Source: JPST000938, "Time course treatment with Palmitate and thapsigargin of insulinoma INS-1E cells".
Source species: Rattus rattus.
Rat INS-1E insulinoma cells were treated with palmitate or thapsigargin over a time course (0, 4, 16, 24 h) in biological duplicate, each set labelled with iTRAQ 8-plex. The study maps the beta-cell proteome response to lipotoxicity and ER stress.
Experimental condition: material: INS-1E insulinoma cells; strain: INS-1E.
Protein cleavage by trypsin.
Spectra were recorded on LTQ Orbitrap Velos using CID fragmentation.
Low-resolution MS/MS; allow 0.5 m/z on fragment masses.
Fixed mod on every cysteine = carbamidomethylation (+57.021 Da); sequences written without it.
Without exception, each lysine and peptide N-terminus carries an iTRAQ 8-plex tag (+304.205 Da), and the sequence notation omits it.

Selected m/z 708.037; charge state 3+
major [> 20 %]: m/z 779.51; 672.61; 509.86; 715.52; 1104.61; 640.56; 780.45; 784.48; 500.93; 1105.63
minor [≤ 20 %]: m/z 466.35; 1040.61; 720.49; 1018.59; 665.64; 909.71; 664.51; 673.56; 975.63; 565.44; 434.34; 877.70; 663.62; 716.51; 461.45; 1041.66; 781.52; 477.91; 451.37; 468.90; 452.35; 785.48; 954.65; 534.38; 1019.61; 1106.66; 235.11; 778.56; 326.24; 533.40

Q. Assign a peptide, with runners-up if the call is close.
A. M(ox)IVDPVEPHGEM(ox)K
Assignment confidence: 99%

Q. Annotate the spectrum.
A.
m/z 779.51: b4 or y11^2
m/z 672.61: y9^2
m/z 509.86: y6^2
m/z 1104.61: b7
m/z 784.48: y4
m/z 500.93: y6-H2O^2
m/z 1105.63: b7+i
m/z 1018.59: y6
m/z 664.51: b3
m/z 975.63: b6
m/z 565.44: b2
m/z 434.34: y1-NH3
m/z 663.62: y9-H2O^2
m/z 461.45: y5^2
m/z 451.37: y1
m/z 785.48: y4+i
m/z 1019.61: y6+i

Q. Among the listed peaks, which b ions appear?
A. b2, b3, b6 and b7.

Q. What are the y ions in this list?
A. y1, y4, y5, y6 and y9.

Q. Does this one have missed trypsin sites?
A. No missed cleavages.

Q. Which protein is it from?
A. Transcription intermediary factor 1-beta (Trim28, O08629, Rattus norvegicus), residues 380 to 392; it is shared, with other genes numbering 1.